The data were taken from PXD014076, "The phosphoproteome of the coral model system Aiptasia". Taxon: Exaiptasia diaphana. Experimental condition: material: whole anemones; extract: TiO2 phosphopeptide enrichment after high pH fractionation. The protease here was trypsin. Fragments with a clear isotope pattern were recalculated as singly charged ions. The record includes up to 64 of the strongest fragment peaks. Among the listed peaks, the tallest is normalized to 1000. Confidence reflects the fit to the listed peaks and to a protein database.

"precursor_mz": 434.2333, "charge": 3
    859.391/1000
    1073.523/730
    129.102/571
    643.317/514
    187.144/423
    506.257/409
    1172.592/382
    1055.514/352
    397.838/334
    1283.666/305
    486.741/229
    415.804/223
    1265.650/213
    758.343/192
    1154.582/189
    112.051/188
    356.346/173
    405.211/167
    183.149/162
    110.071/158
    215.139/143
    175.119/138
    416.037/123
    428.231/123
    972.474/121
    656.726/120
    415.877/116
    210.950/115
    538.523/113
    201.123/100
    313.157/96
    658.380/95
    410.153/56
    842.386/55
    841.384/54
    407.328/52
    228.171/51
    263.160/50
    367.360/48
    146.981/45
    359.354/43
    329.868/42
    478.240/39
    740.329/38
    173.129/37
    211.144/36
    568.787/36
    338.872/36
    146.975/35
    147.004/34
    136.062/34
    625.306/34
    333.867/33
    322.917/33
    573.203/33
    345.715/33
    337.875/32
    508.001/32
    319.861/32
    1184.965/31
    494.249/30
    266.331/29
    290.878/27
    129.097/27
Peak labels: 175.119 -> y1, 405.211 -> y3, 506.257 -> y4, 643.317 -> y5, 758.343 -> y6, 859.391 -> y7, 972.474 -> y8, 486.741 -> y8++, 1073.523 -> y9, 1172.592 -> y10, 228.171 -> b2, 658.380 -> b6, 625.306 -> y5-H2O, 313.157 -> y5-H2O++, 740.329 -> y6-H2O, 841.384 -> y7-H2O, 1055.514 -> y9-H2O, 1154.582 -> y10-H2O, 211.144 -> b2-NH3, 428.231 -> precursor-H2O+++, 173.129 -> VT-CO internal, 187.144 -> TI-CO internal, 201.123 -> VT internal, 215.139 -> TI internal, 110.071 -> imm. H, 842.386 -> y7-H2O M+1
First choice: KVTITDHTTER
How sure: near certain, 99%
Modifications: none
Molecular formula: C54H93N17O20
Theoretical neutral mass: 1299.6783 Da
Precursor mass error: -0.2 ppm
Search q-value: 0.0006
Species: Exaiptasia diaphana
Residues whose order the peaks leave open: T9-E10